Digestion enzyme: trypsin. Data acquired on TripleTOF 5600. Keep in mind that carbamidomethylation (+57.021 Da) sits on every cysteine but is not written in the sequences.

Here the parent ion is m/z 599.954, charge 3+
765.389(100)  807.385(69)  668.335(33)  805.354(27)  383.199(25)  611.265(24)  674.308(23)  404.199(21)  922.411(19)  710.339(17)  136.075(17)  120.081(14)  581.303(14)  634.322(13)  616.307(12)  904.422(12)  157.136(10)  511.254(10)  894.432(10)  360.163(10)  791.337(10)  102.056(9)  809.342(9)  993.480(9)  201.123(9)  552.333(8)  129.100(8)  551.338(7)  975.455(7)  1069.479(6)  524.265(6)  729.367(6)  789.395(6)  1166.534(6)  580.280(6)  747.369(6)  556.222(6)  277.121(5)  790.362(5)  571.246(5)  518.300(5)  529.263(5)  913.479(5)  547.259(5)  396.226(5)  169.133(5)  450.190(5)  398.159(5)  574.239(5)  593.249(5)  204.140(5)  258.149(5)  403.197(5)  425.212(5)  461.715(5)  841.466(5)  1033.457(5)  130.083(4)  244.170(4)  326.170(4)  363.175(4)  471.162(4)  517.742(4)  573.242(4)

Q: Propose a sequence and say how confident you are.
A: DGPQLYMVEPSGVSYR
Confidence: 0.99

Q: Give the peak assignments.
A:
ion	m/z
imm E	102.056
imm Y	136.075
int. VEP	326.170
y7++	383.199
int. GPQL	396.226
y3	425.212
b5	511.254
y5	581.303
y6	668.335
b6	674.308
y7-H2O	747.369
y7	765.389
b7	805.354
y8	894.432
b8	904.422
b9	1033.457

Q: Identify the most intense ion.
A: The ion at m/z 765.389 is y7, corresponding to the last 7 residues (PSGVSYR), charge 1+.

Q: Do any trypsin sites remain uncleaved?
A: It has none.

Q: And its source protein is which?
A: Proteasome subunit alpha type (E5676_scaffold1212G00510, A0A5D3DZU0), residues 144 to 159.

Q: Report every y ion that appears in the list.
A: y3, y5, y6, y7 and y8.